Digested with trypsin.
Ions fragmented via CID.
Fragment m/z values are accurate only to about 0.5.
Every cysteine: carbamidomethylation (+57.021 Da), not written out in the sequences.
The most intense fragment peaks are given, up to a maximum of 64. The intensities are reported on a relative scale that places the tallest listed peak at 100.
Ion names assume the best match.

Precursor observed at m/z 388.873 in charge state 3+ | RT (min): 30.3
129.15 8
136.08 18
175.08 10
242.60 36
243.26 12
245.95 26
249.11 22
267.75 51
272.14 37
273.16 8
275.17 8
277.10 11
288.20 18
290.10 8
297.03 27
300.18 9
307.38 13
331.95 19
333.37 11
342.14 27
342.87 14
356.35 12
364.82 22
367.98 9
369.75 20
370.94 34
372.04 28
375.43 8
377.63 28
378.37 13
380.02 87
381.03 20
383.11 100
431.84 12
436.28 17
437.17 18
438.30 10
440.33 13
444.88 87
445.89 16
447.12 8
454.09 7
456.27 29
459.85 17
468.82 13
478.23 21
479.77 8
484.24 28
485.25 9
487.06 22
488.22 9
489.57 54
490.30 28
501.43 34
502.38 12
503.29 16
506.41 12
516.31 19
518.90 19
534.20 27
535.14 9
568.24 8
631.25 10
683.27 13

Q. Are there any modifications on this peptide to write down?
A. No modification to report.

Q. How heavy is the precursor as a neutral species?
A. The value is 1163.597 Da, the product of (m/z − 1.00728) and 3.

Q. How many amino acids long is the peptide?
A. Length: 9 residues.

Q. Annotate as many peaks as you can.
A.
175.08,y1
290.10,y2
437.17,y3
534.20,y4
267.75,y4++
444.88,y7++
501.43,y8++
277.10,b2
631.25,b5
364.82,b6++
249.11,a2
383.11,parent-H2O+++
136.08,Imm-Y
535.14,y4 isotope

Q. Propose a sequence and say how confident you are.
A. YLKPEPFDR
Match confidence: very strong, 99%

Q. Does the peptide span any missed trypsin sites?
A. No missed sites.

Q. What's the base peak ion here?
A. Peak m/z 383.11 -> parent-H2O+++: the whole peptide after loss of water.

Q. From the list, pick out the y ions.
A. y1, y2, y3, y4, y7 and y8.

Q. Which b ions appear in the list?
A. b2, b5 and b6.